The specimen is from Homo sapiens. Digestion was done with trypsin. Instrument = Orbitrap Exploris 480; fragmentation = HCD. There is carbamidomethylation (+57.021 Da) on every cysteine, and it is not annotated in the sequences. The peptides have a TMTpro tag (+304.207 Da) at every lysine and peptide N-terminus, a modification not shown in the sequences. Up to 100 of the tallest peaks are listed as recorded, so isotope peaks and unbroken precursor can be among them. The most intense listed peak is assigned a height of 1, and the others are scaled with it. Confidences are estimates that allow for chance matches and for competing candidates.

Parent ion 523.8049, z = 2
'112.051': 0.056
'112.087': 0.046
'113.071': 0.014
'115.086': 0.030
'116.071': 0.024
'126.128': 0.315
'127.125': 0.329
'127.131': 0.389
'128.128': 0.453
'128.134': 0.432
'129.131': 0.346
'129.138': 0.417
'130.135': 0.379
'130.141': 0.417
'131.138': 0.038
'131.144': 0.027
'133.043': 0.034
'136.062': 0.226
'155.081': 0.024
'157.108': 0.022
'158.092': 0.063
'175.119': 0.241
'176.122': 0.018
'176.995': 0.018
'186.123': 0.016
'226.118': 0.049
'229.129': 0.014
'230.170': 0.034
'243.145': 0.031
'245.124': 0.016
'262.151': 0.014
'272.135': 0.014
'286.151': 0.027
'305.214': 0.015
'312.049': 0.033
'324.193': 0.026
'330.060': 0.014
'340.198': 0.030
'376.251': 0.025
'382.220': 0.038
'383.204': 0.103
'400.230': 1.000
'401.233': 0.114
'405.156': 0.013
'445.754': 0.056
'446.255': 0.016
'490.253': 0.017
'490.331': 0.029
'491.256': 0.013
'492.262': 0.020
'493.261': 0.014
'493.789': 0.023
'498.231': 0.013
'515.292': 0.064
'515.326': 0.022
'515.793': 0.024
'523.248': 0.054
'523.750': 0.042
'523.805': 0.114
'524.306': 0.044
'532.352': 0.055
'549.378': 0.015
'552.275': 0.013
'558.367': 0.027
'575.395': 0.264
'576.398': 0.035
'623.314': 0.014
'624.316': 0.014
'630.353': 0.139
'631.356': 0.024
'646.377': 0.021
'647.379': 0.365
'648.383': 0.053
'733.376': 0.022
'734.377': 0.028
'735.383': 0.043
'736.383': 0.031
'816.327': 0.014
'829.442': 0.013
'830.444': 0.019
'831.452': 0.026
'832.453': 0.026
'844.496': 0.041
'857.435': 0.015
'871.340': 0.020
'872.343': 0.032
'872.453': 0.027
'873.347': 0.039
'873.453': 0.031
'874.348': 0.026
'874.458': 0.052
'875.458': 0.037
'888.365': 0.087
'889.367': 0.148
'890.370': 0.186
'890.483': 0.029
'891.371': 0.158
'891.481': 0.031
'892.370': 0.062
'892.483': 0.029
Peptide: ARDPGAR, probability 95%
Modified residues: only the fixed ones; Calculated mass: 1045.5953 Da; Mass error: -0.1 ppm; Explained intensity: 71%; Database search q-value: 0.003; Precursor neutral mass: 1045.595 Da; Residues whose order the peaks leave open: P4-A6
Fragment ions:
ion	m/z
Imm-R-NH3	112.087
reporter ion	126.128
reporter ion	127.125
reporter ion	127.131
reporter ion	128.128
reporter ion	128.134
reporter ion	129.131
reporter ion	129.138
reporter ion	130.135
reporter ion	130.141
reporter ion	131.138
reporter ion	131.144
int(PG)	155.081
y1-H2O	157.108
y1-NH3	158.092
y1	175.119
y1 M+1	176.122
int(PGA)	226.118
y2-NH3	229.129
int(RD)	272.135
y3-NH3	286.151
tag ion	305.214
b1	376.251
y4-H2O	382.220
y4-NH3	383.204
y4	400.230
y4 M+1	401.233
y5-NH3	498.231
precursor-NH3 2+	515.292
b2-NH3	515.326
precursor-NH3 2+ M+1	515.793
precursor 2+	523.805
precursor 2+ M+1	524.306
b2	532.352
b3-NH3	630.353
b3-NH3 M+1	631.356
b3	647.379
b3 M+1	648.383